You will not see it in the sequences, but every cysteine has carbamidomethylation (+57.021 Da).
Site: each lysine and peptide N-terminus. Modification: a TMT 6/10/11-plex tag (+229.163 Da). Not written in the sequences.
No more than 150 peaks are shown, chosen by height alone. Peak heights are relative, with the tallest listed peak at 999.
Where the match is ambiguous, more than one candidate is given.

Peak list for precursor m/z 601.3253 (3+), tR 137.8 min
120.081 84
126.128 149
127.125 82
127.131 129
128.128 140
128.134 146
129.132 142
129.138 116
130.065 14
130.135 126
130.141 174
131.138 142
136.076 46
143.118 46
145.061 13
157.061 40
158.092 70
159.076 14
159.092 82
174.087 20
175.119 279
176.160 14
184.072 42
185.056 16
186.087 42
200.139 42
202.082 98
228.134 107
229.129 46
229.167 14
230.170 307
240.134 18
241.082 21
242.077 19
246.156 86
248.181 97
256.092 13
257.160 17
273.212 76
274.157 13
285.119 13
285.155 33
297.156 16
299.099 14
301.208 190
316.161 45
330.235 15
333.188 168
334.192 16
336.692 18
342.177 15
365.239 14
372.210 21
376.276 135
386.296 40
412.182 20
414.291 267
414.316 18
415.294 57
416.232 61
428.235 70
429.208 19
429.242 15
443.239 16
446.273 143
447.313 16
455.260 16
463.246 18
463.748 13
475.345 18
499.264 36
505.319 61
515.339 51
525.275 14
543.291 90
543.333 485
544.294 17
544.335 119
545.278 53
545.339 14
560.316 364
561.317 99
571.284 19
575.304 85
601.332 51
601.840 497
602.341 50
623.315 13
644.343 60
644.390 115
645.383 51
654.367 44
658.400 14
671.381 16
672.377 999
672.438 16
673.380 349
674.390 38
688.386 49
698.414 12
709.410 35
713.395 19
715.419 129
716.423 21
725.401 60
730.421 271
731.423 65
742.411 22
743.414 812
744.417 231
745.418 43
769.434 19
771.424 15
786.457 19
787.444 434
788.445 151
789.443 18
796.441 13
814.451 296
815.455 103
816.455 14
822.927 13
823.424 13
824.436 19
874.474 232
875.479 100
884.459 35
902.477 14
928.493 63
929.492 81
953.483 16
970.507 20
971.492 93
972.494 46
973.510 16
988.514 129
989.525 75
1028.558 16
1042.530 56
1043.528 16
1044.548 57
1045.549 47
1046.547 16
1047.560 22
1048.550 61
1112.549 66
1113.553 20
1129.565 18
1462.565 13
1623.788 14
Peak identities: 126.13 = reporter | 127.13 = reporter | 127.13 = reporter | 128.13 = reporter | 128.13 = reporter | 129.13 = reporter | 129.14 = reporter | 130.14 = reporter | 130.14 = reporter | 131.14 = reporter | 145.06 = int. SG | 158.09 = y1-NH3 | 159.08 = int. SA | 174.09 = int. NS-CO | 175.12 = y1 | 184.07 = int. NS-H2O | 186.09 = int. AN | 200.14 = int. LN-CO | 202.08 = int. NS | 228.13 = int. LN | 229.13 = y2-NH3 | 230.17 = tag ion | 246.16 = y2 | 273.21 = a1 | 285.16 = int. GLN | 301.21 = b1 | 316.16 = y3-NH3 | 333.19 = y3 | 334.19 = y3 M+1 | 342.18 = int. GGLN | 386.30 = a2 | 414.29 = b2 | 415.29 = b2 M+1 | 446.27 = y4 | 515.34 = a3 | 543.29 = y5-NH3 | 543.33 = b3 | 544.29 = y5-NH3 M+1 | 544.34 = b3 M+1 | 545.34 = b3 M+2 | 560.32 = y5 | 561.32 = y5 M+1 | 654.37 = b4-H2O | 672.38 = b4 | 673.38 = b4 M+1 | 713.40 = y7-NH3 | 715.42 = a5 | 716.42 = a5 M+1 | 725.40 = b5-H2O | 730.42 = y7 | 731.42 = y7 M+1 | 743.41 = b5 | 744.42 = b5 M+1 | 745.42 = b5 M+2 | 769.43 = y8-H2O | 786.46 = a6 | 787.44 = y8 | 788.45 = y8 M+1 | 789.44 = y8 M+2 | 796.44 = b6-H2O | 814.45 = b6 | 815.46 = b6 M+1 | 816.46 = b6 M+2 | 874.47 = y9 | 875.48 = y9 M+1 | 928.49 = b7 | 970.51 = y10-H2O | 971.49 = y10-NH3 | 972.49 = y10-NH3 M+1 | 988.51 = y10 | 989.53 = y10 M+1 | 1042.53 = y11-NH3 | 1043.53 = y11-NH3 M+1 | 1112.55 = b10-NH3 | 1113.55 = b10-NH3 M+1 | 1129.57 = b10
Potential peptides: {"ALEEAANSGGLNLSAR": "high, 99%"}
Chemical formula: C72[13C]4H129N22[15N]O27; Precursor error: +0.4 ppm; Bonds covered: 15 of 15; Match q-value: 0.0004; Taxon: Homo sapiens; Measured neutral mass: 1800.954 Da; Stretches of unproven order: none

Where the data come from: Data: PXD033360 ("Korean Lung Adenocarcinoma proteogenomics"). Species of origin: Homo sapiens. Sample conditions: material: lung tissue; clinical group: never-smoker lung adenocarcinoma without EGFR or ALK alteration; extract: tryptic peptides, high-pH reversed-phase fraction, global proteome; fraction: 8. The peptides result from digestion with trypsin. MS/MS on Q Exactive, fragmentation by HCD.